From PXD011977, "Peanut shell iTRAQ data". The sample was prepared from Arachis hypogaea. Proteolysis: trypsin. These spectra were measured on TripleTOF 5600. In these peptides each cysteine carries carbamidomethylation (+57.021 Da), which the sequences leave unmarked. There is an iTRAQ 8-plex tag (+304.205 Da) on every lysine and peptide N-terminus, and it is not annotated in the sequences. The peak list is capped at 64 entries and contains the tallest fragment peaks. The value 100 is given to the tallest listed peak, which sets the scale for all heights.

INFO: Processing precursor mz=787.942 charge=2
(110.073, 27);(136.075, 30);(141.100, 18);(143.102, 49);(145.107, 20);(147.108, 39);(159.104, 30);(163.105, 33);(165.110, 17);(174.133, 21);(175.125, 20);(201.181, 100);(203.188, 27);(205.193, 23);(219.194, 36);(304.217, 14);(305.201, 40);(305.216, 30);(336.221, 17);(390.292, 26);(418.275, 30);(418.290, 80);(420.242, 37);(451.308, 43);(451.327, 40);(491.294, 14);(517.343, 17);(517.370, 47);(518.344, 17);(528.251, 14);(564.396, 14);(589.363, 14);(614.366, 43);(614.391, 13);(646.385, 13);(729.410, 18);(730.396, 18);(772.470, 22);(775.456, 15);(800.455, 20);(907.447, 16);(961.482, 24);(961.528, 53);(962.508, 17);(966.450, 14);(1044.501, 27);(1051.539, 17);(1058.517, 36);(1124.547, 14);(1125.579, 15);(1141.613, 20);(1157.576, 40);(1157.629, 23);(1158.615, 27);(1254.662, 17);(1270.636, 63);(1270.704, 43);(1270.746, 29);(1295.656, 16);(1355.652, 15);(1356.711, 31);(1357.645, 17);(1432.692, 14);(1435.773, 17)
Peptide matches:
1. LVEEADYK, probability 98%
Formula: C57[13C]14H115N15[15N]2O22; Bond coverage: 6 of 7; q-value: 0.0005
Fragment matches:
m/z 451.327: y1
m/z 614.391: y2
m/z 729.410: y3
m/z 800.455: y4
m/z 1058.517: y6
m/z 1157.629: y7
m/z 418.290: b1
m/z 517.370: b2
m/z 775.456: b4
m/z 961.528: b6
m/z 136.075: Y immonium
m/z 305.216: tag ion